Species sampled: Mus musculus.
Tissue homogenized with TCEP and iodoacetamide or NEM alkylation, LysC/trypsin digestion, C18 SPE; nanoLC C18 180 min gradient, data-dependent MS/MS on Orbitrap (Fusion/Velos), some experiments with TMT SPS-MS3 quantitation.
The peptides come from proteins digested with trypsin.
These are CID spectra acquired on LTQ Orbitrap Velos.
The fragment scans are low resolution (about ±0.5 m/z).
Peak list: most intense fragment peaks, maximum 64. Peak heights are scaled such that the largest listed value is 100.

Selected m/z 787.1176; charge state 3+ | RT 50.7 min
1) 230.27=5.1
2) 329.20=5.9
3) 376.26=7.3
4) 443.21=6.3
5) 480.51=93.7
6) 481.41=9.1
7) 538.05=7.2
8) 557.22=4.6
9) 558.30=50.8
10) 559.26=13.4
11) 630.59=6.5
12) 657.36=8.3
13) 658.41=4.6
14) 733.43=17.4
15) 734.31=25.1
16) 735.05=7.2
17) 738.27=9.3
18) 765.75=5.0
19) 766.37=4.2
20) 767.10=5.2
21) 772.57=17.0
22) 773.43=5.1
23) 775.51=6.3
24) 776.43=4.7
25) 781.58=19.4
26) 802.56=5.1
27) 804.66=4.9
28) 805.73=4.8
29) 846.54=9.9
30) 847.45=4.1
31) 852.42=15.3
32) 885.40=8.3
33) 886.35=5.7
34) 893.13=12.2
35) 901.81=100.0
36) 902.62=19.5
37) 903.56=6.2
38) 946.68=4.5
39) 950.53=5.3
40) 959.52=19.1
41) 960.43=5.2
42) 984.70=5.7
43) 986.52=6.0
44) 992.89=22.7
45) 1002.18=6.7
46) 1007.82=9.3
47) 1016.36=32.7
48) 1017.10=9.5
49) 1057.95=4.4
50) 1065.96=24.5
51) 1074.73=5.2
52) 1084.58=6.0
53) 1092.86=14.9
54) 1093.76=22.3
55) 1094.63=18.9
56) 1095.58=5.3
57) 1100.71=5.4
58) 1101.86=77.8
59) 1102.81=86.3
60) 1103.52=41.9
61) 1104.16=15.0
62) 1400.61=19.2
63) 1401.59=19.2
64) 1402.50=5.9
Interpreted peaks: 329.20 is b1+ | 376.26 is y1+ | 443.21 is b2+ | 480.51 is y4++ | 538.05 is y5++ | 558.30 is b3+ | 559.26 is b3+ isotope | 630.59 is y7++ | 657.36 is b4+ | 658.41 is b4+ isotope | 733.43 is y2+ | 738.27 is y9++ | 846.54 is y3+ | 847.45 is y3+ isotope | 852.42 is y10++ | 885.40 is b5+ | 886.35 is b5+ isotope | 901.81 is y11++ | 959.52 is y4+ or y12++ | 986.52 is b6+ | 992.89 is b13++ | 1016.36 is y13++ | 1074.73 is y5+ | 1400.61 is b10+ | 1401.59 is b10+ isotope
Shortlist: {"[TMT6plex]-VNDVC[Nethylmaleimide]TNGQDLIK[TMT6plex]K[TMT6plex]": 0.99}
Modifications: a TMT 6/10/11-plex tag on the N-terminus, N-ethylmaleimide on C5, a TMT 6/10/11-plex tag on K13 and a TMT 6/10/11-plex tag on K14; Calculated monoisotopic mass: 2358.3186 Da; Bonds covered: 12 of 13; Neutral mass: 2358.331 Da; Residues the ladder does not order: G8-Q9